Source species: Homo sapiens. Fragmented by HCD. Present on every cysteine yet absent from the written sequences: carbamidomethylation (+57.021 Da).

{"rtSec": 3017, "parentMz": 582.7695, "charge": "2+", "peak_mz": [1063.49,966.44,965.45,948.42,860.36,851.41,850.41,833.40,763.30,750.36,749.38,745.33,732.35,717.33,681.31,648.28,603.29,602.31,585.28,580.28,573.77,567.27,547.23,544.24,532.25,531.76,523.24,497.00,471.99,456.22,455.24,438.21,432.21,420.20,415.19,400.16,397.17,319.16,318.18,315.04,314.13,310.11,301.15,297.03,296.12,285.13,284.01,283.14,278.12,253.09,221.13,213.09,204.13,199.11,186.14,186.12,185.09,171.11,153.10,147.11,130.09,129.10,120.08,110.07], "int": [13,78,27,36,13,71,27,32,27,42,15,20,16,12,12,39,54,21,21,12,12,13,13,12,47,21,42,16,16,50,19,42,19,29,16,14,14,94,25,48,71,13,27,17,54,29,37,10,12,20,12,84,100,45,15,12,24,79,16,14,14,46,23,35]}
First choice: TPDTFFHN[Deamidated]GK (confident)
Precursor mass error: -0.2 ppm
Measured neutral mass: 1163.524 Da
Order not shown by the fragments: none
Peak assignments:
110.07 imm. H
120.08 imm. F
129.10 y1-H2O
130.09 y1-NH3
147.11 y1
171.11 a2
185.09 internal PD-CO
186.12 y2-H2O
199.11 b2
204.13 y2
213.09 internal PD
253.09 internal HN[Deamidated]
285.13 internal FH
296.12 b3-H2O
301.15 y3-H2O
310.11 internal HN[Deamidated]G
314.13 b3
319.16 y3
397.17 b4-H2O
400.16 internal FHN[Deamidated]
415.19 b4
432.21 internal FFH
438.21 y4-H2O
456.22 y4
523.24 y9-H2O++
532.25 y9++
544.24 b5-H2O
547.23 internal FFHN[Deamidated]
573.77 parent-H2O++
603.29 y5
745.33 internal PDTFFH
750.36 y6
833.40 y7-H2O
851.41 y7
948.42 y8-H2O
966.44 y8
1063.49 y9